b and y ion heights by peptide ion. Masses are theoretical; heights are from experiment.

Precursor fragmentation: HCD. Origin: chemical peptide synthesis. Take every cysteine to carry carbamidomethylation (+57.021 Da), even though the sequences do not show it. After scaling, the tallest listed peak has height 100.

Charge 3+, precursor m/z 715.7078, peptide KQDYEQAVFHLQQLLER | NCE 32
(175.1190) 49 y(1)
(257.1608) 6 b(2)
(304.1616) 14 y(2)
(372.1878) 18 b(3)
(396.6798) 5 b(6)²⁺
(417.2456) 15 y(3)
(432.1983) 5 b(7)²⁺
(518.7985) 49 y(8)²⁺
(530.3297) 23 y(4)
(535.2511) 2 b(4)
(592.3328) 28 y(9)²⁺
(623.7962) 37 b(10)²⁺
(641.8669) 12 y(10)²⁺
(658.3882) 37 y(5)
(664.2937) 4 b(5)
(677.3855) 17 y(11)²⁺
(680.3383) 12 b(11)²⁺
(741.4148) 15 y(12)²⁺
(744.3675) 8 b(12)²⁺
(786.4468) 81 y(6)
(792.3522) 8 b(6)
(805.9361) 20 y(13)²⁺
(808.3968) 12 b(13)²⁺
(863.3893) 26 b(7)
(887.4678) 38 y(14)²⁺
(899.5309) 100 y(7)
(944.9813) 76 y(15)²⁺
(962.4578) 28 b(8)
(1009.0105) 38 y(16)²⁺
(1036.5898) 62 y(8)
(1109.5262) 34 b(9)
(1183.6582) 54 y(9)
(1282.7267) 16 y(10)
(1353.7638) 7 y(11)

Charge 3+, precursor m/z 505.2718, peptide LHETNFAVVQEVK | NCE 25
(147.1128) 4 y(1)
(246.1812) 7 y(2)
(251.1503) 6 b(2)
(298.1454) 3 b(5)²⁺
(301.6790) 9 y(5)²⁺
(351.2133) 11 y(6)²⁺
(371.6796) 15 b(6)²⁺
(375.2238) 5 y(3)
(380.1928) 3 b(3)
(386.7318) 3 y(7)²⁺
(407.1981) 16 b(7)²⁺
(456.7323) 3 b(8)²⁺
(460.2660) 1 y(8)²⁺
(481.2405) 2 b(4)
(503.2824) 28 y(4)
(506.2665) 1 b(9)²⁺
(595.2834) 42 b(5)
(602.3508) 78 y(5)
(701.4192) 100 y(6)
(742.3519) 63 b(6)
(772.4564) 23 y(7)
(813.3890) 38 b(7)
(912.4574) 11 b(8)
(919.5247) 1 y(8)
(1011.5258) 1 b(9)

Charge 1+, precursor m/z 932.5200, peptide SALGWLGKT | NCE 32
(159.0764) 12 b(2)
(248.1605) 30 y(2)
(272.1605) 12 b(3)
(305.1819) 50 y(3)
(329.1819) 79 b(4)
(418.2660) 92 y(4)
(515.2612) 100 b(5)
(604.3453) 22 y(5)
(628.3453) 56 b(6)
(661.3668) 42 y(6)
(685.3668) 19 b(7)
(774.4509) 29 y(7)
(813.4617) 13 b(8)

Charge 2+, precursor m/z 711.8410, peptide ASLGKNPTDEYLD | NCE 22
(159.0764) 3 b(2)
(247.1288) 59 y(2)
(272.1605) 2 b(3)
(329.1819) 3 b(4)
(410.1922) 14 y(3)
(442.7273) 2 b(9)²⁺
(457.2769) 11 b(5)
(507.2485) 30 b(10)²⁺
(539.2347) 5 y(4)
(571.3198) 20 b(6)
(588.7802) 100 b(11)²⁺
(632.8064) 22 y(11)²⁺
(645.3223) 76 b(12)²⁺
(654.2617) 2 y(5)
(668.3726) 1 b(7)
(676.3224) 3 y(12)²⁺
(769.4203) 6 b(8)
(852.3622) 12 y(7)
(884.4472) 7 b(9)
(966.4051) 4 y(8)
(1013.4898) 35 b(10)
(1094.5000) 2 y(9)
(1151.5215) 11 y(10)
(1176.5531) 58 b(11)
(1264.6056) 2 y(11)

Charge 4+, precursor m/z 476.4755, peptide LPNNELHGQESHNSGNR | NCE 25
(211.1441) 4 b(2)
(342.6622) 2 y(6)²⁺
(346.1833) 2 y(3)
(386.1783) 7 y(7)²⁺
(408.1818) 5 y(11)³⁺
(433.2154) 7 y(4)
(445.8765) 7 y(12)³⁺
(452.8812) 3 b(12)³⁺
(490.8955) 1 b(13)³⁺
(526.9050) 5 y(14)³⁺
(543.2396) 14 y(10)²⁺
(547.2583) 9 y(5)
(564.9193) 32 y(15)³⁺
(566.7727) 2 b(10)²⁺
(568.2725) 5 b(5)
(597.2702) 100 y(16)³⁺
(611.7690) 8 y(11)²⁺
(668.3110) 6 y(12)²⁺
(732.8323) 2 y(13)²⁺
(771.3492) 2 y(7)
(789.8538) 3 y(14)²⁺
(846.8753) 3 y(15)²⁺

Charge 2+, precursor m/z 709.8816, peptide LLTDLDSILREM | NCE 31
(150.0583) 4 y(1)
(227.1754) 100 b(2)
(279.1009) 3 y(2)
(328.2231) 15 b(3)
(435.2020) 29 y(3)
(443.2500) 22 b(4)
(488.7602) 1 y(8)²⁺
(548.2861) 28 y(4)
(556.3341) 4 b(5)
(596.7975) 2 y(10)²⁺
(635.3561) 1 b(11)²⁺
(653.3396) 2 y(11)²⁺
(661.3702) 9 y(5)
(671.3610) 2 b(6)
(748.4022) 29 y(6)
(758.3931) 2 b(7)
(863.4291) 39 y(7)
(976.5132) 20 y(8)
(1091.5402) 23 y(9)
(1140.6624) 3 b(10)
(1192.5878) 53 y(10)

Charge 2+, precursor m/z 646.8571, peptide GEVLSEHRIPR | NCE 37
(175.1190) 98 y(1)
(187.0713) 98 b(2)
(272.1717) 62 y(2)
(286.1397) 98 b(3)
(339.7115) 100 y(5)²⁺
(385.2558) 31 y(3)
(404.2328) 9 y(6)²⁺
(447.7488) 16 y(7)²⁺
(454.7329) 11 b(8)²⁺
(504.2909) 24 y(8)²⁺
(553.8251) 82 y(9)²⁺
(615.2985) 7 b(6)
(678.4158) 22 y(5)
(752.3574) 7 b(7)
(807.4584) 4 y(6)
(894.4904) 18 y(7)
(908.4584) 29 b(8)
(1007.5745) 11 y(8)
(1021.5425) 11 b(9)

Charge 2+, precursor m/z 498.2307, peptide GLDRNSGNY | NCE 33
(171.1128) 16 b(2)
(182.0812) 69 y(1)
(286.1397) 2 b(3)
(296.1241) 8 y(2)
(322.1616) 1 b(6)²⁺
(350.6723) 1 b(7)²⁺
(407.6937) 3 b(8)²⁺
(442.2408) 12 b(4)
(556.2838) 16 b(5)
(643.3158) 19 b(6)
(700.3373) 63 b(7)
(710.3217) 11 y(6)
(814.3802) 100 b(8)
(825.3486) 38 y(7)

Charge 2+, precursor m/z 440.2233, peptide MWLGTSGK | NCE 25
(204.1343) 2 y(2)
(291.1663) 4 y(3)
(318.1271) 41 b(2)
(374.7030) 4 y(7)²⁺
(392.2140) 3 y(4)
(431.2112) 6 b(3)
(449.2354) 35 y(5)
(562.3195) 100 y(6)
(748.3988) 42 y(7)

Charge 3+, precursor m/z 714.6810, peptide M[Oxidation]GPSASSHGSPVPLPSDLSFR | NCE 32
(175.1190) 3 y(1)
(205.0641) 9 b(2)
(409.2194) 3 y(3)
(411.2112) 34 y(7)²⁺
(414.6689) 2 b(9)²⁺
(458.1849) 16 b(10)²⁺
(460.1860) 2 b(5)
(467.7533) 2 y(8)²⁺
(506.7113) 11 b(11)²⁺
(516.2797) 5 y(9)²⁺
(522.3035) 15 y(4)
(556.2455) 10 b(12)²⁺
(604.7719) 6 b(13)²⁺
(637.3304) 6 y(5)
(724.3624) 11 y(6)
(771.3090) 2 b(8)
(821.4152) 100 y(7)
(828.3305) 2 b(9)
(877.4470) 1 y(17)²⁺
(915.3625) 16 b(10)
(934.4993) 7 y(8)
(969.4894) 4 y(19)²⁺
(998.0002) 2 y(20)²⁺
(1012.4153) 1 b(11)
(1031.5520) 69 y(9)
(1111.4836) 22 b(12)
(1130.6205) 2 y(10)
(1227.6732) 5 y(11)
(1321.6205) 2 b(14)
(1371.7267) 2 y(13)